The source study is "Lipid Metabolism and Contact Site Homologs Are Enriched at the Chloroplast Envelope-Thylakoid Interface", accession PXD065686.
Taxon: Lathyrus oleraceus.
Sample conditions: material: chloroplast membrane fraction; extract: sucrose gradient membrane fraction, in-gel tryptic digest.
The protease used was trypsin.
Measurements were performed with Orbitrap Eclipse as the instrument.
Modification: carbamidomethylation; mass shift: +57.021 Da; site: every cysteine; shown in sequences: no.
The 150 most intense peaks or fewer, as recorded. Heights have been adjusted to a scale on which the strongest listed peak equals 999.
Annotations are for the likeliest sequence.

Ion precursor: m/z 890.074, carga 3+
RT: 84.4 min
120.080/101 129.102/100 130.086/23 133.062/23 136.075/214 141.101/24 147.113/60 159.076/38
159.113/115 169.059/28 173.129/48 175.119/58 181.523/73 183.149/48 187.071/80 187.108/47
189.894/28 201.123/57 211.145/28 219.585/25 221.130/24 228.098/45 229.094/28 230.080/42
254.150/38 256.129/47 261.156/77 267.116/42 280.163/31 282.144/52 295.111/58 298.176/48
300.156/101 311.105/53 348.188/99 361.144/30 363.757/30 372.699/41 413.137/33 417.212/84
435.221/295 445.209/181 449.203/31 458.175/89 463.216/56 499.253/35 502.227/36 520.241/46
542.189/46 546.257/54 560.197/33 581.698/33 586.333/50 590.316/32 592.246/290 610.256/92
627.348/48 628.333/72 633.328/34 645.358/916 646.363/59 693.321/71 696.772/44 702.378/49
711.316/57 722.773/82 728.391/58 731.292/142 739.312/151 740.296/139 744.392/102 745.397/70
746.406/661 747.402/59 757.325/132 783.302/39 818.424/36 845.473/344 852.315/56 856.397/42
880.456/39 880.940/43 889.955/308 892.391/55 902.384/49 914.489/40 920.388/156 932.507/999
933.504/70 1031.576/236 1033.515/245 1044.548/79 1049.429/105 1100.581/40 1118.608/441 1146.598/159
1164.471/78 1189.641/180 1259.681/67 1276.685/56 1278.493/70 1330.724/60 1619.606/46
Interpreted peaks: imm F 120.08 | y1-H2O 129.10 | y1-NH3 130.09 | imm Y 136.08 | y1 147.11 | a2 159.08 | SV-CO internal 159.11 | b2-H2O 169.06 | VT-CO internal 173.13 | PL-CO internal 183.15 | b2 187.07 | SV internal 187.11 | VT internal 201.12 | PL internal 211.15 | NN internal 229.09 | y2 261.16 | M[Oxidation]F-CO internal 267.12 | b3-H2O 282.14 | M[Oxidation]F internal 295.11 | VTP internal 298.18 | b3 300.16 | YM[Oxidation] internal 311.11 | y3 348.19 | y4-H2O 417.21 | y4 435.22 | b4-H2O 445.21 | YM[Oxidation]F internal 458.18 | b4 463.22 | PLSSN internal 499.25 | b5-CH4SO 546.26 | b5-H2O 592.25 | b5 610.26 | y6-H2O 627.35 | y6-NH3 628.33 | y6 645.36 | y6+i 646.36 | b6-CH4SO 693.32 | y7-H2O 728.39 | b6-H2O 739.31 | y7 746.41 | b6 757.33 | y8 845.47 | a7 892.39 | b7-H2O 902.38 | y9-H2O 914.49 | b7 920.39 | y9 932.51 | y9+i 933.50 | y10 1031.58 | b8 1049.43 | y11 1118.61 | y12 1189.64 | y13 1276.69 | b10 1278.49
Candidate: EGLYM[Oxidation]FYEDNNSASVSVTPLSSNK (99%)
Calculated monoisotopic mass: 2667.2010 Da
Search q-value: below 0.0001
Neutral mass: 2667.200 Da
Residues whose order the peaks leave open: E1-G2, D9-N10, P19-L20
Probably mixed in: ATFEALISQLDGEKEK/2 at m/z 889.96, with b4 449.20 | b5 520.24 | y5 590.32 | b6 633.33 | y7 818.42 | y9 1033.52 | y10 1146.60 | y11 1259.68 | y12 1330.72